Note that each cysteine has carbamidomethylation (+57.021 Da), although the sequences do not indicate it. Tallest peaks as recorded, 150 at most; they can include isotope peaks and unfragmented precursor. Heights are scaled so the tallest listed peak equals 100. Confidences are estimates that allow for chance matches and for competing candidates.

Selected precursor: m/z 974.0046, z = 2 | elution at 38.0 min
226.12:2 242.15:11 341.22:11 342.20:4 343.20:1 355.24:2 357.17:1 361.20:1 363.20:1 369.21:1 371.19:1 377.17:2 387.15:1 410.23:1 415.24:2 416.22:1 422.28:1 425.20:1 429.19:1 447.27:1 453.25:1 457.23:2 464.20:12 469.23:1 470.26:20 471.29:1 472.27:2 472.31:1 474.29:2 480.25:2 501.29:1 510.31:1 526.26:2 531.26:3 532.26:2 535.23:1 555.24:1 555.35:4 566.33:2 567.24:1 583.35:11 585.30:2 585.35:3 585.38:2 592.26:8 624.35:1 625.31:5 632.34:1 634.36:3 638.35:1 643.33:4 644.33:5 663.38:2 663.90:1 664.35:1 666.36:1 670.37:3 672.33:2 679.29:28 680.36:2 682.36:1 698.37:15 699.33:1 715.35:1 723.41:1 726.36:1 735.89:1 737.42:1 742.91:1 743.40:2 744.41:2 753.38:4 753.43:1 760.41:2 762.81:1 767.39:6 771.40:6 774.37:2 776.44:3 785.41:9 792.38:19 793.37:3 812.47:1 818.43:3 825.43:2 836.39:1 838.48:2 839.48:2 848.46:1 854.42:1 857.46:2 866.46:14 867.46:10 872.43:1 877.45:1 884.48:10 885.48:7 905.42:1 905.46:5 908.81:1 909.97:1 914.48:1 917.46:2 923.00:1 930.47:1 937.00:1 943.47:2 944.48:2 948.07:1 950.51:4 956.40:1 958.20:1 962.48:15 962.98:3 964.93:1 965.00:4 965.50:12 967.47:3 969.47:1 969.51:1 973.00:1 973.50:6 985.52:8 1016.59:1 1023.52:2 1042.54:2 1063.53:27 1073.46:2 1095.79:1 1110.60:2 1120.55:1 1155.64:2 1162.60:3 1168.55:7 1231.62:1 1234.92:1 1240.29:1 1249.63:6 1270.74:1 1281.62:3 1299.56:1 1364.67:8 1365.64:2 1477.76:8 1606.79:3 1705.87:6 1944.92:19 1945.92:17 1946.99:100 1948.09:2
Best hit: LQVELDSVTGLLSQSDS(+27.99)K [75%]; LQVELDSVTGLLSQS(+27.99)DSK [10%]
Protein match: Myosin-9 (Myh9, Q8VDD5) | Protein positions: 1278-1295
Ions assigned, taking the likeliest candidate:
| m/z | ion |
|---|---|
| 377.17 | y(3) +DS(+27.99)K |
| 464.20 | y(4) +S |
| 592.26 | y(5) +Q |
| 679.29 | y(6) +S |
| 792.38 | y(7) +L |
| 905.46 | y(8) +L |
| 962.48 | y(9) +G |
| 1063.53 | y(10) +T |
| 1162.60 | y(11) +V |
| 1249.63 | y(12) +S |
| 625.31 | y(12)++ |
| 1364.67 | y(13) +D |
| 1477.76 | y(14) +L |
| 1606.79 | y(15) +E |
| 1705.87 | y(16) +V |
| 917.46 | y(17)++ +Q |
| 242.15 | b(2) +LQ |
| 341.22 | b(3) +V |
| 470.26 | b(4) +E |
| 583.35 | b(5) +L |
| 698.37 | b(6) +D |
| 785.41 | b(7) +S |
| 884.48 | b(8) +V |
| 985.52 | b(9) +T |
| 1042.54 | b(10) +G |
| 1155.64 | b(11) +L |
| 774.37 | y(7)-H2O |
| 1231.62 | y(12)-H2O |
| 566.33 | b(5)-NH3 |
| 680.36 | b(6)-H2O |
| 767.39 | b(7)-H2O |
| 866.46 | b(8)-H2O |
| 555.35 | a(5) |
| 965.00 | prec-H2O++ |
| 965.50 | prec-NH3++ |
| 1946.99 | prec |
| 342.20 | internal VEL |
| 457.23 | internal VELD |
| 867.46 | b(8)-H2O 13C |
| 885.48 | b(8) 13C |

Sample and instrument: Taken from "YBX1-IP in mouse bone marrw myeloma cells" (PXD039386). Sample from Mus musculus. Proteins were digested with trypsin. Mass spectrometer Q Exactive HF, fragmentation CID.